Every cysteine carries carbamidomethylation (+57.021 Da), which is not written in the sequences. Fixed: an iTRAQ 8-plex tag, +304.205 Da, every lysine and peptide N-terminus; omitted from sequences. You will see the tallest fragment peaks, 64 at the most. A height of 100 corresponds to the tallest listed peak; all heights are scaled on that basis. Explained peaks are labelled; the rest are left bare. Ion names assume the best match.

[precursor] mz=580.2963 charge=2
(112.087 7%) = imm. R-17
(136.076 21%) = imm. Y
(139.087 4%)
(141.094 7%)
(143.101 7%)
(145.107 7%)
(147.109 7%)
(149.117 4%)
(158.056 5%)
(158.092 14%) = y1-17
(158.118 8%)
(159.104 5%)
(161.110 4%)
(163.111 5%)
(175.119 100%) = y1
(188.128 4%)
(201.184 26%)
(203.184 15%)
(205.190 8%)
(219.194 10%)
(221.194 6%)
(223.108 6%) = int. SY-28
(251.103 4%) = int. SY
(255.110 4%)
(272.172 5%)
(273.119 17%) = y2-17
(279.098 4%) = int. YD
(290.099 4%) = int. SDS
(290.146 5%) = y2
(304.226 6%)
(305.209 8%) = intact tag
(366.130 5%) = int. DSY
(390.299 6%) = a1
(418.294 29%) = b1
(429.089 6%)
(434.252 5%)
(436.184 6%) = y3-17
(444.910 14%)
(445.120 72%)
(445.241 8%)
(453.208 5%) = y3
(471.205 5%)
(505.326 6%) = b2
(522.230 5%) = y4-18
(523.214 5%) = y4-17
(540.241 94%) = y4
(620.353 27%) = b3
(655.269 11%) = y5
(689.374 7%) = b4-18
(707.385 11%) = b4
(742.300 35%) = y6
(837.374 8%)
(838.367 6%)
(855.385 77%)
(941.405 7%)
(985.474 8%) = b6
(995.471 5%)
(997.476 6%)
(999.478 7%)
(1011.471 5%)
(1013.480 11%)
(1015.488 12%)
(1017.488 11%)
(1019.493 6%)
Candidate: LSDSYDR
Estimated confidence: very strong
Lower-ranked matches: none
Modifications: only the fixed ones
Formula: C42[13C]7H78N13[15N]O18
Mass error: -3.7 ppm
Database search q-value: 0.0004

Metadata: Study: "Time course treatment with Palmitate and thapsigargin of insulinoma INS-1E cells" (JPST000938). The sample derives from Rattus rattus. Experimental condition: material: INS-1E insulinoma cells; strain: INS-1E. Proteins were digested with trypsin. For these measurements the instrument was LTQ Orbitrap Velos and fragmentation was done by HCD.